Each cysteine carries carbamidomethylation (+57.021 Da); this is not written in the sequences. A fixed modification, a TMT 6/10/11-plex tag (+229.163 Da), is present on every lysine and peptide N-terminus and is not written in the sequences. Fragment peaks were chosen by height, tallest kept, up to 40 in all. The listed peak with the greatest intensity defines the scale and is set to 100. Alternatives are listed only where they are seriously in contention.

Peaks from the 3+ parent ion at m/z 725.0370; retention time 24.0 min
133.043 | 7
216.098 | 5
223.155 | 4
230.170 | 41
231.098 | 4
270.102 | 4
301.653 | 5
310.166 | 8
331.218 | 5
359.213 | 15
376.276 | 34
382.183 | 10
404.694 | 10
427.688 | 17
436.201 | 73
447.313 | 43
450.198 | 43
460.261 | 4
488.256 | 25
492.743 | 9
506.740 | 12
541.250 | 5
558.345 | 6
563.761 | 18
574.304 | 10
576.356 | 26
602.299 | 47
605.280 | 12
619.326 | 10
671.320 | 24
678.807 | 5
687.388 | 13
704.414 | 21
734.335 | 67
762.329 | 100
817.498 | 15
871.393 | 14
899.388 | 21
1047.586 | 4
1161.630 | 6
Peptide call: EENCHLNTELQEAK - 99%
Mods: only the fixed ones | Calculated mass: 2172.0887 Da | Error: +0.2 ppm | Protein: Calcium-binding and coiled-coil domain-containing protein 1 (Calcoco1, Q66HR5) | Protein positions: 291-304 | Neutral mass: 2172.089 Da | Order not shown by the fragments: T8-E9
Annotation: y1 (376.276), y2 (447.313), y3 (576.356), y4 (704.414), y5 (817.498), y7 (1047.586), y8 (1161.630), b1 (359.213), b2 (488.256), b3 (602.299), b4 (762.329), b5 (899.388), b5^2 (450.198), b6^2 (506.740), b7^2 (563.761), b9^2 (678.807), y3-18 (558.345), y4-17 (687.388), b8-18^2 (605.280), a1 (331.218), a2 (460.261), a3 (574.304), a4 (734.335), a5 (871.393), internal NT (216.098), internal TE (231.098), imm. C(cam) (133.043), intact tag (230.170)

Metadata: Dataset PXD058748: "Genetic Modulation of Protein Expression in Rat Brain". This one is from Rattus norvegicus. Sample conditions: material: whole brain. The peptides result from digestion with trypsin. Fragment spectra were generated by HCD and measured on Orbitrap Fusion.